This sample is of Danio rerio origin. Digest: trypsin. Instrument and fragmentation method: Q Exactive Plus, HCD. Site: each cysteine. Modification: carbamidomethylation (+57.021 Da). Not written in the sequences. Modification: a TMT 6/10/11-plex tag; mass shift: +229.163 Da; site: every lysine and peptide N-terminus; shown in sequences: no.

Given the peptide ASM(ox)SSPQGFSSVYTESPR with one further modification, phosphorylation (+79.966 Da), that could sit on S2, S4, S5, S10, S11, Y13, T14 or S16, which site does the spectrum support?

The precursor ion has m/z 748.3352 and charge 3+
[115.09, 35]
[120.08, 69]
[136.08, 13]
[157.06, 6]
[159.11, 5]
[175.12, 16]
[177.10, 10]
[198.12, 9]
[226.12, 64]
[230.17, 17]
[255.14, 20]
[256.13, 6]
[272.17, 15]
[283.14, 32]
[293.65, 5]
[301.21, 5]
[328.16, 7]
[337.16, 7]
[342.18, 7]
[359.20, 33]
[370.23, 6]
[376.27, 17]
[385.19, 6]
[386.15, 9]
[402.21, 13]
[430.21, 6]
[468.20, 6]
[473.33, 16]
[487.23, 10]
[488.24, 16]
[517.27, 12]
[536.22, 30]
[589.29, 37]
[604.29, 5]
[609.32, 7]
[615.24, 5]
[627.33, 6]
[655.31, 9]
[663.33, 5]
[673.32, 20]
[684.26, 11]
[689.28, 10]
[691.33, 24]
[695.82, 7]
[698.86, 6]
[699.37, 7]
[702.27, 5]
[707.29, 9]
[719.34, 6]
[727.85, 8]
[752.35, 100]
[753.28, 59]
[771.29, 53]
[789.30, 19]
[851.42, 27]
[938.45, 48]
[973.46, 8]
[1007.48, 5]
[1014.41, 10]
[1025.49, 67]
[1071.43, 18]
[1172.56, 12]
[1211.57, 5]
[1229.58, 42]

For b2 at 468.20 and b3 at 615.24, S2 gives a match and placement on S4 gives none. Modification at S2 explains b2 at 468.20, b3 at 615.24 and b4 at 702.27; modification at S5 does not. A modification at S2 accounts for b5 at 789.30, y9 at 1025.49 and y11 at 1229.58, whereas one at S10 does not. The modified site is S2, giving AS(ph)M(ox)SSPQGFSSVYTESPR.

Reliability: 99%
Identified fragments: 175.12 y1 +R; 272.17 y2 +P; 359.20 y3 +S; 488.24 y4 +E; 589.29 y5 +T; 752.35 y6 +Y; 851.42 y7 +V; 938.45 y8 +S; 1025.49 y9 +S; 1172.56 y10 +F; 1229.58 y11 +G; 727.85 y13++ +PQ; 301.21 b1 +A; 468.20 b2 +S(ph); 615.24 b3 +M(ox); 702.27 b4 +S; 789.30 b5 +S; 1014.41 b7 +PQ; 1071.43 b8 +G; 255.14 y2-NH3; 342.18 y3-NH3; 1007.48 y9-H2O; 1211.57 y11-H2O; 719.34 y13-NH3++; 370.23 b2-H3PO4; 517.27 b3-H3PO4; 604.29 b4-H3PO4; 684.26 b4-H2O; 691.33 b5-H3PO4; 771.29 b5-H2O; 973.46 b8-H3PO4; 198.12 internal-PQ-CO; 226.12 internal-PQ; 283.14 internal-PQG; 430.21 internal-PQGF; 120.08 imm(F); 136.08 imm(Y); 230.17 tag ion